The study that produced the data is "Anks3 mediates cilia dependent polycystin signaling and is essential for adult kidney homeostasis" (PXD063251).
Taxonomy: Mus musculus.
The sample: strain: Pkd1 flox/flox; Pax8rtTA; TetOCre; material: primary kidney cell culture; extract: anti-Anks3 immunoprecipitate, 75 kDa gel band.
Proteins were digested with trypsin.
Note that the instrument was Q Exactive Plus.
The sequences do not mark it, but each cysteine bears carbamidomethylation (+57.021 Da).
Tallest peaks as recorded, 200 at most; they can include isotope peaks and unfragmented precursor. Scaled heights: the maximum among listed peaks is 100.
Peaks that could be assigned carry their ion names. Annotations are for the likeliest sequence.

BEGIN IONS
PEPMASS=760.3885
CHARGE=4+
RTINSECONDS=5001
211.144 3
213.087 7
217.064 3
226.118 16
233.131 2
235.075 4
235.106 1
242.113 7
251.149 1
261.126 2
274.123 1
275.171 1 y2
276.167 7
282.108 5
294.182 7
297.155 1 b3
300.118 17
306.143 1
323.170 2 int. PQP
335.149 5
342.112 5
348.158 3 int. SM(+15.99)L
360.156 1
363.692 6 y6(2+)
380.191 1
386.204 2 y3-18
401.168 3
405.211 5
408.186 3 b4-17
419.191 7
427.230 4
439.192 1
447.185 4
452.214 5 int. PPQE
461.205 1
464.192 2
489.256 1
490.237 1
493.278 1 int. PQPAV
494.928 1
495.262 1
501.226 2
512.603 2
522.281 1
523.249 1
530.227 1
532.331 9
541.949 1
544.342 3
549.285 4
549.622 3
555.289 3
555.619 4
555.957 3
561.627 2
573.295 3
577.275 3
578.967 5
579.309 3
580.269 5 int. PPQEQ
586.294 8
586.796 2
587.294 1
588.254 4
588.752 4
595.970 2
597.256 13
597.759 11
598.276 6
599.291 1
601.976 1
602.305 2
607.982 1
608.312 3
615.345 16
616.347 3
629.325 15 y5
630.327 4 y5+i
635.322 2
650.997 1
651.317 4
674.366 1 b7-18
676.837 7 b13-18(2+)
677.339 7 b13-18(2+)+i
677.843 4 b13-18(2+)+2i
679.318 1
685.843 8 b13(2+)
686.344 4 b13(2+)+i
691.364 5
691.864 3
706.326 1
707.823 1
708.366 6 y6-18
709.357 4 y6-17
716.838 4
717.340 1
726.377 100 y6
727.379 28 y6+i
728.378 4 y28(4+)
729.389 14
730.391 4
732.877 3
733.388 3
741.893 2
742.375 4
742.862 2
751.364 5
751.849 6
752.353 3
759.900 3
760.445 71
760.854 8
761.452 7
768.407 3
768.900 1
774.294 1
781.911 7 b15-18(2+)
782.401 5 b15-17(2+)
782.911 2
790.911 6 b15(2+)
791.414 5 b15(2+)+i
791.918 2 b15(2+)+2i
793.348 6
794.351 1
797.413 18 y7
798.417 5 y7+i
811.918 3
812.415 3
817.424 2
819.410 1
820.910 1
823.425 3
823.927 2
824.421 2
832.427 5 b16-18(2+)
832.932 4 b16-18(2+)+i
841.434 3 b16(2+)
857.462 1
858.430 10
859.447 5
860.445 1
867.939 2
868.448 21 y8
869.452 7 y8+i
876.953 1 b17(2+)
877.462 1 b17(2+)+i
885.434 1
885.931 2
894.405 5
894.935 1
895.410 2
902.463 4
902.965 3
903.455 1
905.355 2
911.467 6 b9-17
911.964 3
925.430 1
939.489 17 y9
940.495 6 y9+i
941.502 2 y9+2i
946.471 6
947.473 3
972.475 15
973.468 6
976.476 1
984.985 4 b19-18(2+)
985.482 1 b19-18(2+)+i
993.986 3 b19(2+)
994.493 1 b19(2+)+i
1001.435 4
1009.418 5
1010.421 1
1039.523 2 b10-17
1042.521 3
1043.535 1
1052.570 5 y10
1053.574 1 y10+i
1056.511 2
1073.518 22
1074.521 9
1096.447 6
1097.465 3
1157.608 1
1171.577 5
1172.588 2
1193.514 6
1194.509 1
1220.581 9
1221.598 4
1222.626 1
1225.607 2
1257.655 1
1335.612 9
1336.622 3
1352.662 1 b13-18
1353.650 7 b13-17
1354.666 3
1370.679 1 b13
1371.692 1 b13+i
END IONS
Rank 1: QAPQPAVHVQGQEPLTASM(+15.99)LAAAPPQEQK [90%]
Formula: C131H212N38O43S
Matched intensity: 37%
Species: Mus musculus
Order not fixed by the main ion series: A2-P3, Q4-E13, P14-L15, S18-M19, P25-E27, Q28-K29